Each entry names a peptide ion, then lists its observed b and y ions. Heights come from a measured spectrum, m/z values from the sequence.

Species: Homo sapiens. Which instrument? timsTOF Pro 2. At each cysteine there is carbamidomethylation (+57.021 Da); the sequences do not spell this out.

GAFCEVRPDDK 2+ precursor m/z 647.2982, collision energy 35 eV
"262.140","54" <y2+>
"377.167","52" <y3+>
"436.165","29" <b4+>
"474.219","26" <y4+>
"565.208","39" <b5+>
"630.321","37" <y5+>
"729.389","100" <y6+>
"820.377","24" <b7+>
"858.432","90" <y7+>
"1018.462","73" <y8+>
"1032.457","41" <b9+>
"1147.484","23" <b10+>
"1165.531","26" <y9+>

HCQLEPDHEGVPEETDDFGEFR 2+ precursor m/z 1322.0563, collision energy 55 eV
"655.320","58" <y5+>
"668.282","46" <b5+>
"765.335","100" <b6+>
"986.421","57" <y8+>
"1017.421","41" <b8+>

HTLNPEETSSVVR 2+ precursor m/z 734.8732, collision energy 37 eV
"239.114","48" <b2+>
"352.198","91" <b3+>
"466.241","16" <b4+>
"547.320","38" <y5+>
"648.367","52" <y6+>
"692.336","35" <b6+>
"777.410","32" <y7+>
"821.379","28" <b7+>
"906.453","37" <y8+>
"1003.505","100" <y9+>
"1096.491","11" <b10+>
"1117.548","26" <y10+>
"1230.632","70" <y11+>
"1331.680","43" <y12+>

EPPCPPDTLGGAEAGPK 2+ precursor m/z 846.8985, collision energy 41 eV
"301.187","61" <y3+>
"484.186","39" <b4+>
"501.267","100" <y5+>
"686.347","28" <y8+>
"1209.611","54" <y13+>

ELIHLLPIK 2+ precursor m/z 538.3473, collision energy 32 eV
"243.134","3" <b2+>
"356.218","19" <b3+>
"357.250","54" <y3+>
"470.334","54" <y4+>
"493.277","49" <b4+>
"583.418","46" <y5+>
"606.361","100" <b5+>
"719.445","89" <b6+>
"720.477","36" <y6+>
"816.498","17" <b7+>
"833.561","20" <y7+>
"929.582","17" <b8+>

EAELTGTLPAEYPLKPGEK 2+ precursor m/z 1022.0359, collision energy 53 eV
"330.130","71" <b3+>
"430.230","58" <y4+>
"443.214","100" <b4+>
"544.261","58" <b5+>
"558.325","65" <y5+>
"601.283","42" <b6+>
"671.409","72" <y6+>
"702.330","57" <b7+>
"768.461","59" <y7+>
"815.415","56" <b8+>
"931.525","55" <y8+>
"1228.657","59" <y11+>
"1499.810","35" <y14+>
"1600.858","35" <y15+>

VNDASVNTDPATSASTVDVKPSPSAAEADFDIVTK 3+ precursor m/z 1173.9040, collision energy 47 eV
"214.119","55" <b2+>
"400.183","50" <b4+>
"460.313","78" <y4+>
"487.215","35" <b5+>
"586.283","75" <b6+>
"700.326","73" <b7+>
"774.383","72" <y15++>
"801.374","51" <b8+>
"837.435","60" <y7+>
"838.430","42" <y16++>
"887.965","33" <y17++>
"916.401","100" <b9+>
"1089.052","76" <y21++>
"1124.571","62" <y22++>
"1168.087","72" <y23++>
"1302.656","98" <y26++>
"1343.607","61" <b14+>
"1410.693","61" <y28++>
"1467.714","61" <y29++>
"1517.249","72" <y30++>

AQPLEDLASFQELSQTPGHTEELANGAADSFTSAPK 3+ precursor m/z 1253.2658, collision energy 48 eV
"503.282","58" <y5+>
"539.282","43" <b5+>
"654.309","20" <b6+>
"737.383","76" <y7+>
"767.393","43" <b7+>
"838.430","50" <b8+>
"923.434","37" <y18++>
"923.447","53" <y9+>
"925.463","22" <b9+>
"1000.471","100" <y20++>
"1050.995","47" <y21++>
"1051.505","54" <y11+>
"1140.543","55" <b21++>
"1165.548","38" <y12+>
"1329.632","58" <b12+>
"1460.683","35" <y28++>
"1674.779","41" <y32++>

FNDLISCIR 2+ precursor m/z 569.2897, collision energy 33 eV
"377.146","45" <b3+>
"535.266","100" <y4+>
"648.350","56" <y5+>
"761.434","17" <y6+>
"876.461","29" <y7+>
"990.504","22" <y8+>